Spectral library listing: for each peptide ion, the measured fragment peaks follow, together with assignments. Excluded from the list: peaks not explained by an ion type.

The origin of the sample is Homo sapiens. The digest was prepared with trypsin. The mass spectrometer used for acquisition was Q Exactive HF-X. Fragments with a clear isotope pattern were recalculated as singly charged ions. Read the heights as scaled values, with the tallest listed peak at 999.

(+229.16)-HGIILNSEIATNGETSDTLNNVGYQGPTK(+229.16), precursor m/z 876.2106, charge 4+
- 101.071 | 79 = imm(Q)
- 102.055 | 41 = imm(E)
- 110.072 | 67 = imm(H)
- 136.076 | 317 = imm(Y)
- 155.082 | 34 = internal-GP
- 184.072 | 50 = internal-NS-H2O
- 193.098 | 96 = internal-GY-CO
- 199.072 | 41 = internal-SE-H2O
- 202.083 | 50 = internal-NS
- 214.119 | 36 = internal-NV
- 217.083 | 59 = internal-SE
- 221.093 | 37 = internal-GY
- 228.135 | 55 = internal-LN
- 229.094 | 70 = internal-NN
- 230.171 | 422 = tag ion
- 286.104 | 50 = internal-TSD-H2O
- 292.130 | 43 = internal-YQ
- 301.117 | 42 = internal-NGE
- 304.115 | 36 = internal-TSD
- 331.126 | 47 = internal-NSE
- 349.152 | 43 = internal-GYQ
- 367.230 | 123 = b1
- 376.277 | 369 = y1
- 405.166 | 46 = internal-TSDT
- 424.252 | 107 = b2
- 477.325 | 152 = y2
- 509.341 | 120 = a3
- 537.336 | 427 = b3
- 574.378 | 642 = y3
- 613.389 | 53 = y4-H2O
- 622.426 | 77 = a4
- 631.400 | 999 = y4
- 639.377 | 38 = b10^2
- 650.421 | 636 = b4
- 735.510 | 37 = a5
- 741.448 | 146 = y5-H2O
- 742.433 | 184 = y5-NH3
- 759.459 | 207 = y5
- 763.506 | 369 = b5
- 922.523 | 77 = y6
- 946.571 | 299 = b7-H2O
- 964.581 | 252 = b7
- 979.545 | 398 = y7
- 1065.629 | 134 = a8
- 1075.612 | 315 = b8-H2O
- 1093.624 | 765 = b8
- 1178.716 | 44 = a9
- 1206.709 | 313 = b9
- 1277.746 | 114 = b10
- 1360.783 | 54 = b11-H2O
- 1549.861 | 41 = b13
- 2065.046 | 39 = b18-H2O
P(correct): 99%

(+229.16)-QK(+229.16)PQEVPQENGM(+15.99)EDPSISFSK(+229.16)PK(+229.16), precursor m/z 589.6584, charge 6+
- 101.071 | 50 = imm(Q)
- 102.055 | 82 = imm(E)
- 120.081 | 214 = imm(F)
- 157.098 | 61 = internal-PS-CO
- 167.082 | 60 = internal-PS-H2O
- 185.093 | 57 = internal-PS
- 226.119 | 121 = internal-PQ
- 230.171 | 605 = tag ion
- 355.162 | 75 = internal-PQE
- 376.277 | 183 = y1
- 473.330 | 315 = y2
- 687.493 | 50 = a2
- 697.415 | 55 = b8^2
- 715.488 | 262 = b2
- 830.589 | 47 = y3
- 917.621 | 180 = y4
- 940.600 | 228 = b4
- 1041.649 | 267 = a5
- 1064.691 | 176 = y5
- 1069.644 | 999 = b5
- 1140.719 | 166 = a6
- 1151.723 | 608 = y6
- 1168.713 | 609 = b6
- 1264.807 | 97 = y7
- 1351.841 | 92 = y8
- 1448.892 | 186 = y9
- 1522.864 | 67 = b9
- 1693.930 | 42 = b11
P(correct): 99%

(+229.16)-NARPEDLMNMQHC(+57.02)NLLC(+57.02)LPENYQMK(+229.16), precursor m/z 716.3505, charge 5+
- 101.071 | 53 = imm(Q)
- 104.053 | 38 = imm(M)
- 110.072 | 190 = imm(H)
- 133.043 | 121 = imm(C(cam))
- 136.076 | 326 = imm(Y)
- 199.108 | 98 = internal-PE-CO
- 227.103 | 158 = internal-PE
- 230.171 | 227 = tag ion
- 275.081 | 40 = internal-C(+57.02)N
- 292.130 | 30 = internal-YQ
- 341.146 | 170 = internal-PEN
- 376.277 | 440 = y1
- 388.166 | 31 = internal-C(+57.02)NL
- 504.210 | 59 = internal-PENY
- 507.317 | 503 = y2
- 571.354 | 32 = b3
- 617.367 | 70 = y3-H2O
- 618.350 | 103 = y3-NH3
- 635.376 | 206 = y3
- 798.437 | 55 = y4
- 912.477 | 208 = b6
- 1025.561 | 33 = b7
- 1121.553 | 31 = y7-NH3
- 1138.579 | 33 = y7
- 1156.605 | 39 = b8
- 1270.645 | 152 = b9
- 1401.685 | 115 = b10
- 1501.749 | 77 = a11
- 1529.744 | 336 = b11
- 1638.810 | 63 = a12
- 1666.803 | 230 = b12
- 1798.840 | 190 = a13
- 1826.834 | 229 = b13
- 1912.883 | 194 = a14
- 1940.877 | 999 = b14
- 2025.966 | 357 = a15
- 2036.941 | 58 = b15-NH3
- 2053.962 | 773 = b15
- 2139.050 | 37 = a16
- 2150.033 | 32 = b16-NH3
- 2167.047 | 210 = b16
- 2299.082 | 53 = a17
- 2327.077 | 72 = b17
P(correct): 99%